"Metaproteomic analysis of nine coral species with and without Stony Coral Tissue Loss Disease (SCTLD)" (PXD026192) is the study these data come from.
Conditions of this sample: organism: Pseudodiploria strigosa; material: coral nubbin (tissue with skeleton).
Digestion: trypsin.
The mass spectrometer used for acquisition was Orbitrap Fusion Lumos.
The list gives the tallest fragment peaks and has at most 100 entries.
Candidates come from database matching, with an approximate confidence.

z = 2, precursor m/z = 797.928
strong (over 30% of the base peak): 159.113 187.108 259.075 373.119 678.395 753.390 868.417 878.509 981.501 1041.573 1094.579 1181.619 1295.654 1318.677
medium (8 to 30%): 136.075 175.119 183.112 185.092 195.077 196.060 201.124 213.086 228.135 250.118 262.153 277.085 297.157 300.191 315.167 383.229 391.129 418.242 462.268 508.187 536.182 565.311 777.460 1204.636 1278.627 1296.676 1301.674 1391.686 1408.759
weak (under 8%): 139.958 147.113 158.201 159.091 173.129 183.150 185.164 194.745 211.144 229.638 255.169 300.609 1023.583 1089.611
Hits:
1. SVINSIIDQYSISR (prob. 0.99)
PTMs: none
Formula: C69H115N19O24
Theoretical neutral mass: 1593.8362 Da
Explained intensity: 41%
Cleavages seen: 10 of 13
Precursor neutral mass: 1593.841 Da
Order not shown by the fragments: S1-V2, Q9-Y10, S11-I12
Marked peaks:
m/z 136.075: immonium Y
m/z 159.113: a(2)+
m/z 175.119: y(1)+
m/z 187.108: b(2)+
m/z 262.153: y(2)+
m/z 297.157: INS-H2O internal
m/z 300.191: b(3)+
m/z 315.167: INS internal
m/z 462.268: y(4)+
m/z 753.390: y(6)+
m/z 868.417: y(7)+
m/z 981.501: y(8)+
m/z 1094.579: y(9)+
m/z 1181.619: y(10)+
m/z 1278.627: y(11)-NH3+
m/z 1295.654: y(11)+
Further peaks fit a co-eluting peptide: EM[+15.9949]NYYTVLFGVSR [z=2] - b(2)+ 277.085, b(3)+ 391.129, y(4)+ 418.242, y(5)+ 565.311, y(6)+ 678.395, y(7)+ 777.460, y(8)+ 878.509, y(9)+ 1041.573, y(10)+ 1204.636, y(11)+ 1318.677